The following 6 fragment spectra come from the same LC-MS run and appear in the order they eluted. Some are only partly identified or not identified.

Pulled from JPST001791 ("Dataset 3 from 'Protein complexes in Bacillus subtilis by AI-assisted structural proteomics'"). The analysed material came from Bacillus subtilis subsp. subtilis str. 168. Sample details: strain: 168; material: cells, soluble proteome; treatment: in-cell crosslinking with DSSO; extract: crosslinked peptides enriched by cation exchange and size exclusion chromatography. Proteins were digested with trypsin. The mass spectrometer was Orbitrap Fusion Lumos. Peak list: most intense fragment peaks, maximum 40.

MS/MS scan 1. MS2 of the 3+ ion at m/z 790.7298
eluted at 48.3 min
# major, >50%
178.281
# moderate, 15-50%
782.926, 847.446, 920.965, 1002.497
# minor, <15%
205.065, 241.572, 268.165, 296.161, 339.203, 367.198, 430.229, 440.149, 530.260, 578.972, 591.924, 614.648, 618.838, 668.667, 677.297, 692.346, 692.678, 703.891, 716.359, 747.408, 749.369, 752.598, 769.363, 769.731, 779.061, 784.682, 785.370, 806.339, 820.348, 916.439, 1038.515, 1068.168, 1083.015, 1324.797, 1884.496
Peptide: [-17.0265]-QLAAYM[+15.9949]EASAVSGGHQVLKPADK
Assignment confidence: strong
Marked peaks:
268.165: a3
296.161: b3
339.203: a4
367.198: b4
430.229: y4
440.149: internal-YM[+15.9949]E
530.260: b5
618.838: y12(2+)
677.297: b6
692.346: y20(3+)
692.678: y20(3+) M+1
703.891: y14(2+)
747.408: y15(2+)
782.926: y16(2+)
806.339: b7
847.446: y17(2+)
920.965: y18(2+)
1002.497: y19(2+)

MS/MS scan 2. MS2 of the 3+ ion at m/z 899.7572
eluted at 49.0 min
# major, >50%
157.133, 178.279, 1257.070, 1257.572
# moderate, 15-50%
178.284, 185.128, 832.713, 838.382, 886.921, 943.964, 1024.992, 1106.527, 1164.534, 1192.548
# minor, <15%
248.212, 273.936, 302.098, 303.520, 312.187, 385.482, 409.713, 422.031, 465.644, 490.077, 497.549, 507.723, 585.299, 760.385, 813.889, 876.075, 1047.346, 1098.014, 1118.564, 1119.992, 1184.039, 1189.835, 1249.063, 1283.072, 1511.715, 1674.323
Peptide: AIEGDYYIFNHQEIQQYHSVDK
Assignment confidence: strong
Marked peaks:
157.133: a2
185.128: b2
302.098: internal-EGD
585.299: y5
838.382: b14-18(2+)
876.075: y21(3+)
886.921: y14(2+)
1024.992: y16(2+)
1098.014: y17-17(2+)
1106.527: y17(2+)
1184.039: y19-17(2+)
1192.548: y19(2+)
1257.070: y20(2+)
1257.572: y20(2+) M+1
1511.715: y12

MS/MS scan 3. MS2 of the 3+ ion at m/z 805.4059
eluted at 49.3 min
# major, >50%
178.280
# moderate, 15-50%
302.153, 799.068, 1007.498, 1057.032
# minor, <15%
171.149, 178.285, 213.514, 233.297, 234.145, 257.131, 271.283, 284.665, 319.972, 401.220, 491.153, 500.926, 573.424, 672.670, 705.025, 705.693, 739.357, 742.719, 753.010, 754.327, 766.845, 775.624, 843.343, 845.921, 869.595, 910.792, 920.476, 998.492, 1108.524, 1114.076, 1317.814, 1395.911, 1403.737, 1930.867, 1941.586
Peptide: GMIVC[+71.0371]GELHSDADKENIIALSK
Assignment confidence: weak
Marked peaks:
234.145: y2
302.153: b3
401.220: b4
705.025: y19(3+)
742.719: y20(3+)
920.476: y17(2+)
998.492: y18-18(2+)
1007.498: y18(2+)
1057.032: y19(2+)
1403.737: y13

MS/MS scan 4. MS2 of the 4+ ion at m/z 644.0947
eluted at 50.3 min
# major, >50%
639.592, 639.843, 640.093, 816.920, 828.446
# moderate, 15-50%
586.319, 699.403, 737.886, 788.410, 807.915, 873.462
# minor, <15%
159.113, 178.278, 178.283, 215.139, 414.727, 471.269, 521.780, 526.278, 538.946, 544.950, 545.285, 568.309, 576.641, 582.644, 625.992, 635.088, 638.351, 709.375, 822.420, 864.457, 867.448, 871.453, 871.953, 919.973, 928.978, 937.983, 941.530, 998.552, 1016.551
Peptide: KLGADTIEIGTGNSSIHQLSLYQK
Assignment confidence: strong
Marked peaks:
215.139: internal-TI
414.727: b8(2+)
471.269: b9(2+)
544.950: y15(3+)
545.285: y15(3+) M+1
568.309: b6-18
582.644: y16(3+)
586.319: b6
638.351: y5
639.592: precursor-18(4+)
639.843: precursor-17(4+)
640.093: precursor-17(4+) M+1
699.403: b7
709.375: y12(2+)
737.886: y13(2+)
788.410: y14(2+)
807.915: y15-18(2+)
816.920: y15(2+)
828.446: b8
864.457: y16-18(2+)
873.462: y16(2+)
928.978: y17-18(2+)
937.983: y17(2+)
941.530: b9
998.552: b10
1016.551: y8

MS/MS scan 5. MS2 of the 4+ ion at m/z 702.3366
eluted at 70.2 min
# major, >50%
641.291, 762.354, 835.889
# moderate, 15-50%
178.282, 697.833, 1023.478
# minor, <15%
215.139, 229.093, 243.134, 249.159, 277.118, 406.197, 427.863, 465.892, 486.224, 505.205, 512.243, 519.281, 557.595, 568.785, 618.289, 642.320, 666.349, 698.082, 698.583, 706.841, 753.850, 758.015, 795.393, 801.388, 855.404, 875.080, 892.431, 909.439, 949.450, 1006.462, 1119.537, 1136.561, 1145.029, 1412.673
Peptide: IEYLFENNLFELPNSERPDC[+71.0371]HR
Assignment confidence: strong
Marked peaks:
215.139: a2
229.093: internal-NN
243.134: b2
277.118: internal-FE
406.197: b3
427.863: y10(3+)
486.224: y3
505.205: internal-FENN
519.281: b4
557.595: y13(3+)
641.291: y10(2+)
666.349: b5
697.833: y11(2+)
698.082: precursor-17(4+)
762.354: y12(2+)
795.393: b6
835.889: y13(2+)
855.404: y20(3+)
892.431: y14(2+)
909.439: b7
949.450: y15(2+)
1023.478: b8
1119.537: b9-17
1136.561: b9
1412.673: b11

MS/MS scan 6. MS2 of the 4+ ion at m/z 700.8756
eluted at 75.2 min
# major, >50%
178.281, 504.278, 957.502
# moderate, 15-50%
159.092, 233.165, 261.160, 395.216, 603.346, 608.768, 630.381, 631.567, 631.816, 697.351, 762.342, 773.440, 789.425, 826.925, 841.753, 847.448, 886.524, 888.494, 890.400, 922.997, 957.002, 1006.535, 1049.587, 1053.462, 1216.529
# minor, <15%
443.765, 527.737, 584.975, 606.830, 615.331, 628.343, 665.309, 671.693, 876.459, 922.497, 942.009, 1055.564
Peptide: FLPNKEEVPNGKPYWLVWVTIDR
Assignment confidence: strong
Marked peaks:
159.092: immonium W
233.165: a2
261.160: b2
395.216: y6(2+)
504.278: y4
603.346: y5
615.331: y15(3+)
697.351: internal-PNKEEV
789.425: y6
847.448: y21(3+)
888.494: y7
922.497: y15(2+)
922.997: y15(2+) M+1
957.002: b16(2+)
957.502: b8
1006.535: b17(2+)